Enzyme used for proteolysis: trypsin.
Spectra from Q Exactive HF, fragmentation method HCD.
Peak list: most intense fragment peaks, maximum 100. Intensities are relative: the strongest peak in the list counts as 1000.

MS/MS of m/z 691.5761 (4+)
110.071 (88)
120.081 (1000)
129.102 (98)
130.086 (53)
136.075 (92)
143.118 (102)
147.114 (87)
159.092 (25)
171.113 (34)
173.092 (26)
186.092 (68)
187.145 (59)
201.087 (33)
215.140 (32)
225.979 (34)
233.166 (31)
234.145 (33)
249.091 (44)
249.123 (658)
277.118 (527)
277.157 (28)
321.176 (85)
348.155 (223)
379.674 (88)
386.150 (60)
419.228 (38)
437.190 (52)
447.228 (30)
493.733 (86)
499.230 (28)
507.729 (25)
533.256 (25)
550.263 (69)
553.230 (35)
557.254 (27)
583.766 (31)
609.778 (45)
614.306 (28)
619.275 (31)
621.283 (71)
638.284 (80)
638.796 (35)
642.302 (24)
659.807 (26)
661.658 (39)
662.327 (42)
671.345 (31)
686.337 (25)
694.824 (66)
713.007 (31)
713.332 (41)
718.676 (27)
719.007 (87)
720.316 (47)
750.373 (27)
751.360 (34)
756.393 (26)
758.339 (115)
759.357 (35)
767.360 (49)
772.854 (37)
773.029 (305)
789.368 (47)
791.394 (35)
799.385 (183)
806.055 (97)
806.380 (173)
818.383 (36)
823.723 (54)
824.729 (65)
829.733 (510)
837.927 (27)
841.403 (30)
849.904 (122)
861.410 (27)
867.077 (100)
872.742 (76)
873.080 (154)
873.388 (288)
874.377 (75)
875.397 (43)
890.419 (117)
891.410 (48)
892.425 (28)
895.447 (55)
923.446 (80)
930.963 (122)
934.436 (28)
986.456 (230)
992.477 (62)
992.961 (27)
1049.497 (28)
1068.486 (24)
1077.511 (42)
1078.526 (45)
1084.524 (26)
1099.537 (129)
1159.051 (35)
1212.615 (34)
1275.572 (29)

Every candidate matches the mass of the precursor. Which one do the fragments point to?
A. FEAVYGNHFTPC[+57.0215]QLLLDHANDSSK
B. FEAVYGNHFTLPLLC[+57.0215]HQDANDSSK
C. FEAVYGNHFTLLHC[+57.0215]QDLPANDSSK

Best fit: A

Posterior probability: 0.99
Assigned peaks:
- y1, 147.114
- y2, 234.145
- y3, 321.176
- y6, 621.283
- y7, 758.339
- y7++, 379.674
- y8++, 437.190
- y9, 986.456
- y9++, 493.733
- y10, 1099.537
- y10++, 550.263
- y11, 1212.615
- y14++, 799.385
- y14+++, 533.256
- y15++, 849.904
- y16++, 923.446
- y17+++, 661.658
- y19++, 1077.511
- y19+++, 718.676
- y20++, 1159.051
- y20+++, 773.029
- y21+++, 806.055
- y22+++, 829.733
- y23+++, 872.742
- b2, 277.118
- b3, 348.155
- b4, 447.228
- b10++, 583.766
- b23+++, 873.080
- y1-H2O, 129.102
- y1-NH3, 130.086
- y12-NH3++, 662.327
- y15-NH3++, 841.403
- y19-H2O++, 1068.486
- a2, 249.123
- a4, 419.228
- internal AV-CO, 143.118
- internal AV, 171.113
- internal EA-CO, 173.092
- internal EA, 201.087
- internal PC[+57.0215]Q, 386.150
- immonium H, 110.071
- immonium F, 120.081
- immonium Y, 136.075